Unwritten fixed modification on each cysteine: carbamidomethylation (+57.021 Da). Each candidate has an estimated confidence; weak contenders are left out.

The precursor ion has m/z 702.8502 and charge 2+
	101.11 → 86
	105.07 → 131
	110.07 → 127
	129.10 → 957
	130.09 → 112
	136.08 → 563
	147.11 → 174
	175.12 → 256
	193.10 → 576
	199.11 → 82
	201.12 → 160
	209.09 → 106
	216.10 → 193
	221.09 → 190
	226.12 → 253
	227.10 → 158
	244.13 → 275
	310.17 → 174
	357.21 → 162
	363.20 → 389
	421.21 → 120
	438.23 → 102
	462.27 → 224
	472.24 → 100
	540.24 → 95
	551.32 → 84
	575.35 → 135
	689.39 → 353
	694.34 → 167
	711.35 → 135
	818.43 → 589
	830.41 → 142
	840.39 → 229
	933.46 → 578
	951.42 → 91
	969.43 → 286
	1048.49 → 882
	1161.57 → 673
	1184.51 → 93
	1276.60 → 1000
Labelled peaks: {"175.12": "y1", "363.20": "y3", "462.27": "y4", "575.35": "y5", "689.39": "y6", "818.43": "y7", "933.46": "y8", "1048.49": "y9", "1161.57": "y10", "1276.60": "y11", "244.13": "b2", "357.21": "b3", "472.24": "b4", "226.12": "b2-H2O", "227.10": "b2-NH3", "101.11": "a1", "694.34": "p-NH3²⁺"}
Assignment: KDIDDENLVSTR
Confidence: very strong, 99%
Modifications: none
Monoisotopic mass: 1403.6892 Da
Precursor error: -2.4 ppm
Bond coverage: 10 of 11
From protein: Uncharacterized protein (MEDL_57532, A0A8S3UWB9)
Protein positions: 544-555
Measured neutral mass: 1403.686 Da
Order not shown by the fragments: S10-T11

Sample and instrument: organism=Mytilus edulis. The sample: material: digestive gland mitochondria; extract: phosphoprotein enrichment; treatment: hypoxia-reoxygenation (10 min anoxia, 15 min reoxygenation). Protease used: trypsin. Measured on Q Exactive.